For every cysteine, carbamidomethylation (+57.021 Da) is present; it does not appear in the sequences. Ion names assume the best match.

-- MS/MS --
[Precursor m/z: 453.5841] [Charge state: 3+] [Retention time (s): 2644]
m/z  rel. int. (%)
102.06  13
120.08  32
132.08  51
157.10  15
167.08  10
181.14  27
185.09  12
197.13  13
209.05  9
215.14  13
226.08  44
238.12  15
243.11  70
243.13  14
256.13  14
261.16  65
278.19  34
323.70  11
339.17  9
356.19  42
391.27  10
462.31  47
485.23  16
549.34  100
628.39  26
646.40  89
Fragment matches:
* 181.14 = y_1
* 278.19 = y_2
* 391.27 = y_3
* 462.31 = y_4
* 549.34 = y_5
* 646.40 = y_6
* 323.70 = y_6^2
* 243.11 = b_2
* 356.19 = b_3
* 485.23 = b_4
* 261.16 = y_2-17
* 628.39 = y_6-18
* 226.08 = b_2-17
* 339.17 = b_3-17
* 157.10 = PS-28 internal
* 167.08 = PS-18 internal
* 185.09 = PS internal
* 197.13 = VP internal
* 215.14 = LE-28 internal
* 238.12 = PSA-18 internal
* 243.13 = LE internal
* 256.13 = PSA internal
* 102.06 = E immonium
Proposed sequence: NQLEEVPSALPR(+6) [confident, 99%]
PTMs: a heavy SILAC label on R12
Elemental formula: C52[13C]6H97N17O20
Explained intensity: 89%
Bond coverage: 9 of 11
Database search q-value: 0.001
Organism: Homo sapiens
Measured neutral mass: 1357.730 Da

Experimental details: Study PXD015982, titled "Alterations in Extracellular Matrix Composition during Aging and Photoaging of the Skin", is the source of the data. Taxon: Homo sapiens. Sample details: material: skin, inner arm (sun-protected). The proteins had been digested by trypsin. Instrument used: LTQ Orbitrap Velos.